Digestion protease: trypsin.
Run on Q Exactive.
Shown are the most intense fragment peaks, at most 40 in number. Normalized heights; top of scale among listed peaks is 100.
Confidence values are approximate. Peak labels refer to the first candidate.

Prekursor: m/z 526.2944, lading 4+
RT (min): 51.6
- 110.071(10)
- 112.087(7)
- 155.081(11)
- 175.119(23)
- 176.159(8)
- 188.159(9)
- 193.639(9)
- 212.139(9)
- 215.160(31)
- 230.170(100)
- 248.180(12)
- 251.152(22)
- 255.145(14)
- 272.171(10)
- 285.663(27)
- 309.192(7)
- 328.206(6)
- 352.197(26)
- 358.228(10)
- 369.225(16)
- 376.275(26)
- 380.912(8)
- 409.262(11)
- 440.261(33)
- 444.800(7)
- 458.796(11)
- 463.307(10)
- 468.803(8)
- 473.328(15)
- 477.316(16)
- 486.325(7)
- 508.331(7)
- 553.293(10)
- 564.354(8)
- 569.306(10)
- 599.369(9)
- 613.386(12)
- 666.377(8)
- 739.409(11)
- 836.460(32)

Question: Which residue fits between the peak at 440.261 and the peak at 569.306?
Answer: The spacing comes out at 129.045. That corresponds to glutamate (E), residue mass 129.043.

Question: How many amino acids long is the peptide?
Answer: 14 amino acid residues.

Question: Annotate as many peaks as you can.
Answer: 175.119 (y1 +R), 272.171 (y2 +P), 369.225 (y3 +P), 440.261 (y4 +A), 569.306 (y5 +E), 739.409 (y7 +GL), 836.460 (y8 +P), 193.639 (b1++ +[TMT6plex]-R), 251.152 (b2++ +D), 255.145 (y2-NH3), 352.197 (y3-NH3), 285.663 (b3-H3PO4++), 112.087 (imm. R-NH3), 230.170 (cleaved tag)

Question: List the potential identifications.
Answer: [TMT6plex]-RDS[Phospho]LQK[TMT6plex]PGLEAPPR, confident, 99%

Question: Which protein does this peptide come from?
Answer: Serine/threonine-protein kinase LATS2 (LATS2, Q9NRM7), residues 378 to 391.

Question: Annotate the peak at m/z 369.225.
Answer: mz=369.225; ion=y3; description=the last 3 residues (PPR), charge 1+